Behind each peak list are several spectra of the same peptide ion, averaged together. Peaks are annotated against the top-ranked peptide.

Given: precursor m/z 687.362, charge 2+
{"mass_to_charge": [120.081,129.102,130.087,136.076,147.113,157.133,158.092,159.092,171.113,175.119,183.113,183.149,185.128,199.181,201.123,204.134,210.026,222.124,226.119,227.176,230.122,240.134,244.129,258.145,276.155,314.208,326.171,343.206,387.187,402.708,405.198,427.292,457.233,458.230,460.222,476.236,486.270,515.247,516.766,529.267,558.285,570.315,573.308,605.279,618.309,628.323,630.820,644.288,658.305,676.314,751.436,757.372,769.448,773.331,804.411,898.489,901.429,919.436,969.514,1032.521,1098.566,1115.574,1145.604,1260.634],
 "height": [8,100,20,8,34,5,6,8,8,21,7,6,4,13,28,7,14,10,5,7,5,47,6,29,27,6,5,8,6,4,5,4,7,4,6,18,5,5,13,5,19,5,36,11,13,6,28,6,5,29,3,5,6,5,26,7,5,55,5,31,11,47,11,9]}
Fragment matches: 147.113 [y1] | 276.155 [y2] | 405.198 [y3] | 476.236 [y4] | 605.279 [y5] | 676.314 [y6] | 804.411 [y7] | 402.708 [y7^2] | 919.436 [y8] | 460.222 [y8^2] | 1032.521 [y9] | 516.766 [y9^2] | 1145.604 [y10] | 573.308 [y10^2] | 1260.634 [y11] | 630.820 [y11^2] | 570.315 [b5] | 769.448 [b7] | 898.489 [b8] | 1098.566 [b10] | 129.102 [y1-H2O] | 130.087 [y1-NH3] | 258.145 [y2-H2O] | 387.187 [y3-H2O] | 458.230 [y4-H2O] | 658.305 [y6-H2O] | 901.429 [y8-H2O] | 751.436 [b7-H2O] | 201.123 [a2] | 314.208 [a3] | 199.181 [int(LL-CO)] | 227.176 [int(LL)] | 244.129 [int(DK)] | 457.233 [int(DLLD)]
Top candidate: IDLLDKAEAEEK
Reliability: 99%
Next best: none
Modifications: none | Elemental formula: C59H100N14O23 | Residues the ladder does not order: none

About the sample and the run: Taxonomy: Escherichia coli. Fragmentation method: HCD.